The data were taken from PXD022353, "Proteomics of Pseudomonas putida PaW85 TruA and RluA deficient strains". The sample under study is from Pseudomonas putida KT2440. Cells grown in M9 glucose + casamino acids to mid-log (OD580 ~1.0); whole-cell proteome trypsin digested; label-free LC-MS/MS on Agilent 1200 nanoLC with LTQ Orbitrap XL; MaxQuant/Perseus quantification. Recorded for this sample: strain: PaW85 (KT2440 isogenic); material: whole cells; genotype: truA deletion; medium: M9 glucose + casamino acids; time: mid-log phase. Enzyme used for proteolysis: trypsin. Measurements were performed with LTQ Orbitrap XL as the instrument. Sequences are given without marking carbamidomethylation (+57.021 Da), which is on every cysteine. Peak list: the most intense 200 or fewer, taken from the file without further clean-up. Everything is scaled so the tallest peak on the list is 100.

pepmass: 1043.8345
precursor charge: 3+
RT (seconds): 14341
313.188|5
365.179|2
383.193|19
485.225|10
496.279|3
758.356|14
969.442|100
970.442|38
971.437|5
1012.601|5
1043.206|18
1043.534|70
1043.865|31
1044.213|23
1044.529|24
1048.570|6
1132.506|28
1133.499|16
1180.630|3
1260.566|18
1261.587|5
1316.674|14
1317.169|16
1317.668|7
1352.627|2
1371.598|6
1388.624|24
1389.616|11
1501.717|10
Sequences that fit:
1) QALYVDAAQTYQYLIQQYPGNEYAYR | 90%
Monoisotopic mass: 3128.4880 Da
Error: -2.0 ppm
Matched intensity: 48%
Cleavages seen: 6 of 25
Species: Pseudomonas putida
Fragment assignments:
313.19,b3
485.23,y8(2+)
969.44,y8
970.44,y8 isotope
971.44,y8 2nd isotope
1132.51,y9
1260.57,y10
1371.60,y11-17
1388.62,y11
1389.62,y11 isotope
1501.72,y12